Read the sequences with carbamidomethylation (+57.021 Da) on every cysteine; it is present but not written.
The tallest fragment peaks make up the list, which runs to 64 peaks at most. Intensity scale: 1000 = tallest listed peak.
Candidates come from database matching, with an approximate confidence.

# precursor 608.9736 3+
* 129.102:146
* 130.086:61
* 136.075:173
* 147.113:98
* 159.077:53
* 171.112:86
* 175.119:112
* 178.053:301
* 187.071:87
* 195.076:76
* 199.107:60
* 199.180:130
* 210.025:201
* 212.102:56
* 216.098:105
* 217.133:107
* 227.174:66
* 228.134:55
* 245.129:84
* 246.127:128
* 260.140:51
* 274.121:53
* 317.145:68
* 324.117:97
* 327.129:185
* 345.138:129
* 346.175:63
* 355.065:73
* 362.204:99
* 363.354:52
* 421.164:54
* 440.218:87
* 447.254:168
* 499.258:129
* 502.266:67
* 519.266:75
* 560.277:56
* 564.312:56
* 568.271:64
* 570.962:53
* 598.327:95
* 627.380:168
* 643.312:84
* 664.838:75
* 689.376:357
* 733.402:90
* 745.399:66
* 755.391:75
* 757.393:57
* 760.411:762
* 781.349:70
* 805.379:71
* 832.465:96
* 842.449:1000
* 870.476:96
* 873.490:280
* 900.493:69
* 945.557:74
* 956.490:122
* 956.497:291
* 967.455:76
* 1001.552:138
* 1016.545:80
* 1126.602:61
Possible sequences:
* NPEGVAMGINPFVHGSAK (confident, 99%)
Modifications: none | Molecular formula: C80H125N23O24S | Calculated mass: 1823.8989 Da | Matched intensity: 31% | Bond coverage: 11 of 17 | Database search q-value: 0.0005 | Precursor neutral mass: 1823.899 Da | Order not shown by the fragments: N1-P2, E3-V5, G8-I9, G15-A17
Identified fragments:
y1 147.113
y4 362.204
y5 499.258
y6 598.327
y7 745.399
y8 842.449
y9 956.497
y11 1126.602
y13^2+ 664.838
b2 212.102
b6 568.271
y1-H2O 129.102
y1-NH3 130.086
b2-NH3 195.076
b3-NH3 324.117
int GSA 216.098
int GVA 228.134

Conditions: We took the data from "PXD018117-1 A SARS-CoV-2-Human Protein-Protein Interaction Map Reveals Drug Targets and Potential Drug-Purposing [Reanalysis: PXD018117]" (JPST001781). The peptides result from digestion with trypsin. Analysis was carried out on Q Exactive Plus.